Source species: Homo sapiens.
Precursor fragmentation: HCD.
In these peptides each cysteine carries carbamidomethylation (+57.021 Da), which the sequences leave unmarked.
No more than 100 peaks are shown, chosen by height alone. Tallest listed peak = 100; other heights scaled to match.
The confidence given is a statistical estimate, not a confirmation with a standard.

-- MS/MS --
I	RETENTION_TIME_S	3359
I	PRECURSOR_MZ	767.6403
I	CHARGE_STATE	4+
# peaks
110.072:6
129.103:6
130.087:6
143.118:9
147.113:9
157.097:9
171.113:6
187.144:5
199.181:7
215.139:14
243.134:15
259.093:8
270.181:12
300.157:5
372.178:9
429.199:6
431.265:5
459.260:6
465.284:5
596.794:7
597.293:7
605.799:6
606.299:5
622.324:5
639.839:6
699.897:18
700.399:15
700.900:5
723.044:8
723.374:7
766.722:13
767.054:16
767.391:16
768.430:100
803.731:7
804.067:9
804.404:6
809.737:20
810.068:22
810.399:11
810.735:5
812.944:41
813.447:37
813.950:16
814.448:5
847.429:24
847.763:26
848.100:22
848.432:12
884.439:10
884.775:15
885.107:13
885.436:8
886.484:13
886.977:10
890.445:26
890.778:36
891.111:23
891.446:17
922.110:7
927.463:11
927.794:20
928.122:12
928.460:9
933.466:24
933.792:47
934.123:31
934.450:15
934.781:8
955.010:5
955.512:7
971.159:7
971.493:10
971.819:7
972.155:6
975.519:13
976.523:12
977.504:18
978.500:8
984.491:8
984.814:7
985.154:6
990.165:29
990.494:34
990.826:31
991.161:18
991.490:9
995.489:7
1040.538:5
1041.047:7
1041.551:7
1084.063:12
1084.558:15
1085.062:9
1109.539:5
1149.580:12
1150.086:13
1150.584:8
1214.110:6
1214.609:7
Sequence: VGLEELEMSGNHFPEIRPGSFHGLSSLK
Conf.: 99%
Mods: none
Monoisotopic mass: 3066.5233 Da
Mass error: +2.9 ppm
Bonds covered: 15 of 27
Explained peaks:
- 110.072: imm. H
- 129.103: a_2
- 130.087: y_1-NH3
- 143.118: int GL-CO
- 147.113: y_1
- 157.097: b_2
- 171.113: int GL
- 215.139: int LE-CO
- 243.134: int LE
- 259.093: int EE
- 270.181: b_3
- 300.157: int GLE
- 372.178: int LEE
- 429.199: int GLEE
- 699.897: y_13++
- 700.399: y_13++ iso1
- 700.900: y_13++ iso2
- 723.044: y_20+++
- 723.374: y_20+++ iso1
- 809.737: y_22+++
- 810.068: y_22+++ iso1
- 810.399: y_22+++ iso2
- 810.735: y_22+++ iso3
- 812.944: y_15++
- 813.447: y_15++ iso1
- 813.950: y_15++ iso2
- 814.448: y_15++ iso3
- 847.429: y_23+++
- 847.763: y_23+++ iso1
- 848.100: y_23+++ iso2
- 848.432: y_23+++ iso3
- 886.484: y_16++
- 890.445: y_24+++
- 890.778: y_24+++ iso1
- 891.111: y_24+++ iso2
- 891.446: y_24+++ iso3
- 933.466: y_25+++
- 933.792: y_25+++ iso1
- 934.123: y_25+++ iso2
- 934.450: y_25+++ iso3
- 955.010: y_17++
- 955.512: y_17++ iso1
- 971.159: y_26+++
- 971.493: y_26+++ iso1
- 975.519: y_9
- 976.523: y_9 iso1
- 990.165: y_27+++
- 990.494: y_27+++ iso1
- 990.826: y_27+++ iso2
- 991.161: y_27+++ iso3
- 1040.538: y_19++
- 1041.047: y_19++ iso1
- 1041.551: y_19++ iso2
- 1084.063: y_20++
- 1084.558: y_20++ iso1
- 1085.062: y_20++ iso2
- 1149.580: y_21++
- 1150.086: y_21++ iso1
- 1150.584: y_21++ iso2
- 1214.110: y_22++
- 1214.609: y_22++ iso1